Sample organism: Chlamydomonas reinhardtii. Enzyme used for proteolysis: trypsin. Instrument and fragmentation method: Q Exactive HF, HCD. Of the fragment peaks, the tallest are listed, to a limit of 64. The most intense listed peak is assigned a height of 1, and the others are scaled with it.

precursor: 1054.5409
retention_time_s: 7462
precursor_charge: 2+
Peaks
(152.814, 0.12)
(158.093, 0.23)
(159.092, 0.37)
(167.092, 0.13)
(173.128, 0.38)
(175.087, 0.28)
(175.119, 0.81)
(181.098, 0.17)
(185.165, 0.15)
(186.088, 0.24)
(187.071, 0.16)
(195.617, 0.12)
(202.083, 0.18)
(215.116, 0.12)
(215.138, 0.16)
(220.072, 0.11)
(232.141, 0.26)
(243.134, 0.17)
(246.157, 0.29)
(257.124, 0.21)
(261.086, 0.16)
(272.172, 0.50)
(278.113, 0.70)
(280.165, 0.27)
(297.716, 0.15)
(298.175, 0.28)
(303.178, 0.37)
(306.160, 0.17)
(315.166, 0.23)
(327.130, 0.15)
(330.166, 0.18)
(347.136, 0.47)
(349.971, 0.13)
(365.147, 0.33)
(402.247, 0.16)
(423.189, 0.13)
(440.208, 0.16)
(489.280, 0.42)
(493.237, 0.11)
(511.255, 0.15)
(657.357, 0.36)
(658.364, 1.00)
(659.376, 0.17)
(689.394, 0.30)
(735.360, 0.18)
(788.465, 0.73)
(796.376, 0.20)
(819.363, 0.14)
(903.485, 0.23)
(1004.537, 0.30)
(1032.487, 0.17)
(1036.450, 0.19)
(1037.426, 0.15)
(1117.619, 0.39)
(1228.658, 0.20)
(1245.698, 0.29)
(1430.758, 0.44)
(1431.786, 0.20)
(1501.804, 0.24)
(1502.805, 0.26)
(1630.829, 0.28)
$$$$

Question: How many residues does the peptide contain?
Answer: It has 20 residues.

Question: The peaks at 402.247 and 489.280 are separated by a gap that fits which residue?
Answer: The gap is 87.033, which matches serine (S), residue mass 87.032.

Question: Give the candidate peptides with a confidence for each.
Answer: {"YNSLEAGQQLTDVTVSVAGR": "99%"}

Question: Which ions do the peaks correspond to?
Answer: 158.093 y(1)-NH3 | 175.119 y(1) | 186.088 internal GQ | 202.083 internal NS | 215.116 y(2)-NH3 | 215.138 internal LT | 232.141 y(2) | 243.134 internal LE | 257.124 internal QQ | 261.086 b(2)-NH3 | 278.113 b(2) | 303.178 y(3) | 315.166 internal NSL | 330.166 internal SLE | 347.136 b(3)-H2O | 365.147 b(3) | 402.247 y(4) | 489.280 y(5) | 689.394 y(7) | 788.465 y(8) | 903.485 y(9) | 1004.537 y(10) | 1117.619 y(11) | 1228.658 y(12)-NH3 | 1245.698 y(12) | 1430.758 y(14) | 1501.804 y(15) | 1502.805 y(15) isotope | 1630.829 y(16)

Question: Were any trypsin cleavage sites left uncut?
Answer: No, none.

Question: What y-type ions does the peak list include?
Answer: y1, y2, y3, y4, y5, y7, y8, y9, y10, y11, y12, y14, y15 and y16.

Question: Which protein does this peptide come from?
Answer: Lysine--tRNA ligase (CHLRE_03g160500v5, A8J7C8), residues 119 to 138.